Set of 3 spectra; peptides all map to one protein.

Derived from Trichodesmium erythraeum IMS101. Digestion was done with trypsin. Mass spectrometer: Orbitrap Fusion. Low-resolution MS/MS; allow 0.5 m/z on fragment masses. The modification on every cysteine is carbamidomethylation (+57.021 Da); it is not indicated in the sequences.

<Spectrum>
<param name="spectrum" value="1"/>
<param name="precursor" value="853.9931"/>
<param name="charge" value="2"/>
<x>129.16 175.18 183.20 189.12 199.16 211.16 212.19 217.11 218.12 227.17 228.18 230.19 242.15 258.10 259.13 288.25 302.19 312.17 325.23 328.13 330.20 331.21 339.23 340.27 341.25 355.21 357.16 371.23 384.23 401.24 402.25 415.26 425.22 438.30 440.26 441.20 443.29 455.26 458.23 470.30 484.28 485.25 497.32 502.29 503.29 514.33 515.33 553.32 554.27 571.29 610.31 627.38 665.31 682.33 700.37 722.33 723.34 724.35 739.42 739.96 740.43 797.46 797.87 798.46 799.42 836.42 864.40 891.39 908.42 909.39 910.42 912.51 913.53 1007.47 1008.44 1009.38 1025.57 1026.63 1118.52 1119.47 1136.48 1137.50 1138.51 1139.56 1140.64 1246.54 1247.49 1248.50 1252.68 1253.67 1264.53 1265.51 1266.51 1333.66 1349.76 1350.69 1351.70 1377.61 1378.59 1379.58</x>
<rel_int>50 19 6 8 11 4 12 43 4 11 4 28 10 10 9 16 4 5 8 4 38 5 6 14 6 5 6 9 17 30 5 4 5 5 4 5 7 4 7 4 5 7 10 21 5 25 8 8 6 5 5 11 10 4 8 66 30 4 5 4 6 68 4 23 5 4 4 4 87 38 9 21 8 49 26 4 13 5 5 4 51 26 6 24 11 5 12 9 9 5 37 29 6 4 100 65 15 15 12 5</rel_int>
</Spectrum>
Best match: GATKPINLDGIIPELR (99%)
Peak labels: y1 +R = 175.18 | y2 +L = 288.25 | y4 +PE = 514.33 | y5 +I = 627.38 | y6 +I = 740.43 | y7 +G = 797.46 | y8 +D = 912.51 | y9 +L = 1025.57 | y10 +N = 1139.56 | y11 +I = 1252.68 | y12 +P = 1349.76 | y13 2+ +K = 739.42 | b2 +GA = 129.16 | b3 +T = 230.19 | b5 +KP = 455.26 | b7 +IN = 682.33 | y4-NH3 = 497.32 | y5-NH3 = 610.31 | b3-H2O = 212.19 | b4-H2O = 340.27 | b5-NH3 = 438.30 | b7-NH3 = 665.31 | a4 = 330.20 | y4 iso1 = 515.33 | y8 iso1 = 913.53 | y9 iso1 = 1026.63 | y10 iso1 = 1140.64 | y11 iso1 = 1253.67 | y12 iso1 = 1350.69

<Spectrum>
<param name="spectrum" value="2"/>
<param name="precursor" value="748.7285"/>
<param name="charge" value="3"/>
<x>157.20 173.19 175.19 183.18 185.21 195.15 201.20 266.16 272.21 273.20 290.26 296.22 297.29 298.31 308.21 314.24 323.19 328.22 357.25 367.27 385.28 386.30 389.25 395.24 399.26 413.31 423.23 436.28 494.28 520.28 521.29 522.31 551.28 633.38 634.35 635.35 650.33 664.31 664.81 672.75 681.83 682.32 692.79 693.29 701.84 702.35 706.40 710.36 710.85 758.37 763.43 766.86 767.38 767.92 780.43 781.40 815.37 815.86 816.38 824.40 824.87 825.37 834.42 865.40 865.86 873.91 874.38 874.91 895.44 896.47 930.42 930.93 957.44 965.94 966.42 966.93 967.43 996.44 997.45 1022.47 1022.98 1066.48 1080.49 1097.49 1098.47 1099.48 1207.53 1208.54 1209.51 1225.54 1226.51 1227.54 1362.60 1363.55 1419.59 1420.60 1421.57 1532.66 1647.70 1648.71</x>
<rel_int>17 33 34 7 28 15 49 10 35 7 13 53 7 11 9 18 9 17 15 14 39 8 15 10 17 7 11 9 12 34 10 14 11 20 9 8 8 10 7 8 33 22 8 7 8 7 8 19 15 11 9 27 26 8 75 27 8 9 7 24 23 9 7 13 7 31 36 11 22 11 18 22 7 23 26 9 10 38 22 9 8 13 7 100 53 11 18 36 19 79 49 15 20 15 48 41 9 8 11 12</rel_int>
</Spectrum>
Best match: LSLAIVDIGHQTTDFLMVDR (99%)
Peak labels: y1 +R = 175.19 | y2 +D = 290.26 | y3 +V = 389.25 | y3 2+ = 195.15 | y4 +M = 520.28 | y5 +L = 633.38 | y6 +F = 780.43 | y7 +D = 895.44 | y8 +T = 996.44 | y9 +T = 1097.49 | y10 +Q = 1225.54 | y11 +H = 1362.60 | y11 2+ = 681.83 | y12 +G = 1419.59 | y12 2+ = 710.36 | y13 +I = 1532.66 | y13 2+ = 766.86 | y14 +D = 1647.70 | y14 2+ = 824.40 | y15 2+ +V = 874.38 | y16 2+ +I = 930.93 | y17 2+ +A = 966.42 | y18 2+ +L = 1022.47 | y19 2+ +S = 1066.48 | b2 +LS = 201.20 | b3 +L = 314.24 | b4 +A = 385.28 | b8 2+ = 413.31 | y6-NH3 = 763.43 | y9-NH3 = 1080.49 | y11-H2O 2+ = 672.75 | y14-H2O 2+ = 815.37 | b2-H2O = 183.18 | b3-H2O = 296.22 | b4-H2O = 367.27 | a2 = 173.19 | b4 iso1 = 386.30 | y4 iso1 = 521.29 | y5 iso1 = 634.35 | y6 iso1 = 781.40 | y7 iso1 = 896.47 | y8 iso1 = 997.45 | y9 iso1 = 1098.47 | y10 iso1 = 1226.51 | y11 iso1 = 1363.55 | y12 iso1 = 1420.60 | y14 iso1 = 1648.71

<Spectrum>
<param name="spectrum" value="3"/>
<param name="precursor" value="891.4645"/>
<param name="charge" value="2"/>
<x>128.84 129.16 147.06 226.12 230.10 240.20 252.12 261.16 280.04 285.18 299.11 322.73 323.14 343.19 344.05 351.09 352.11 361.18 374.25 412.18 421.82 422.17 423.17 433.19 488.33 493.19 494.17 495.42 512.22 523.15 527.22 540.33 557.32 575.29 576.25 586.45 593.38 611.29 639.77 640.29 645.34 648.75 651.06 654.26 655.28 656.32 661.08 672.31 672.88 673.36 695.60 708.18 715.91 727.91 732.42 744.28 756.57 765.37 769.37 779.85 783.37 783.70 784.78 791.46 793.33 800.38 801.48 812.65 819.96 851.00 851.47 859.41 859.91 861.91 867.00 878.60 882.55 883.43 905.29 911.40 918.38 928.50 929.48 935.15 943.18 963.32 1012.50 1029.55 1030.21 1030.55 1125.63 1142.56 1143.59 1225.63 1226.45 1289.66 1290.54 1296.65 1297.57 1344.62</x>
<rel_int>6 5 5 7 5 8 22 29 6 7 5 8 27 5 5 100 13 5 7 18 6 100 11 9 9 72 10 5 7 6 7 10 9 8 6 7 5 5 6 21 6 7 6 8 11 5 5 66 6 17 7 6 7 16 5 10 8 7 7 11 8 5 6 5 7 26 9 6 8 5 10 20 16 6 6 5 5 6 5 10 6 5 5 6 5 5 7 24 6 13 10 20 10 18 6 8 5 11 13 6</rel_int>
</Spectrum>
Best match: [Gln->pyro-Glu]-QPAAAAM[Oxidation]LTQKPSNINK (99%)
Peak labels: y1 +K = 147.06 | y2 +N = 261.16 | y3 +I = 374.25 | y4 +N = 488.33 | y5 +S = 575.29 | y6 +P = 672.31 | y7 +K = 800.38 | y8 +Q = 928.50 | y9 +T = 1029.55 | y10 +L = 1142.56 | y11 +M[Oxidation] = 1289.66 | y11 2+ = 645.34 | b3 +[Gln->pyro-Glu]-QPA = 280.04 | b4 +A = 351.09 | b5 +A = 422.17 | b6 +A = 493.19 | b7 +M[Oxidation] = 640.29 | y5-H2O = 557.32 | y6-H2O = 654.26 | y6-NH3 = 655.28 | y7-NH3 = 783.37 | y8-NH3 = 911.40 | y9-NH3 = 1012.50 | y10-NH3 = 1125.63 | a3 = 252.12 | a4 = 323.14 | prec-H2O 2+ = 882.55 | b4 iso1 = 352.11 | b5 iso1 = 423.17 | b6 iso1 = 494.17 | y6-NH3 iso1 = 656.32 | y7 iso1 = 801.48 | y10 iso1 = 1143.59 | y11 iso1 = 1290.54

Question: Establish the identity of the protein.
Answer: Uncharacterized protein (Tery_4593, Q10W05).

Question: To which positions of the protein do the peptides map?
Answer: QPAAAAMLTQKPSNINK (5-21), LSLAIVDIGHQTTDFLMVDR (204-223), GATKPINLDGIIPELR (276-291).

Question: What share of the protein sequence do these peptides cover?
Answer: 15% of the sequence (53 out of 364 residues).